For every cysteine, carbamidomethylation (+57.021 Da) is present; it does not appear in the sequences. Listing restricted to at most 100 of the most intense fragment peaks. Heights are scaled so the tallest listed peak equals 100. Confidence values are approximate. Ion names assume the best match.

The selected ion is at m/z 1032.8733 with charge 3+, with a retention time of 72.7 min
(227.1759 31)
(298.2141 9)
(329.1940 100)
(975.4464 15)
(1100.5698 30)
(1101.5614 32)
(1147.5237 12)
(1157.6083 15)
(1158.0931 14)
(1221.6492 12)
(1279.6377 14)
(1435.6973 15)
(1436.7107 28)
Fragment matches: 329.1940 y3 +GPR | 975.4464 y9 | 1100.5698 y20²⁺ | 1221.6492 y22²⁺ +EI | 1435.6973 y26²⁺ | 227.1759 b2 +LL | 298.2141 b3 +A
Call: LLAENNEIISNIRDSVINLSESVEDGPR
Probability: 60%
Neutral mass: 3095.598 Da

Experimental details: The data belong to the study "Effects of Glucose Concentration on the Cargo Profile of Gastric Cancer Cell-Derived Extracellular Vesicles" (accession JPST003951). Sample from Mus musculus. Cleaved with trypsin. Spectra from Q Exactive.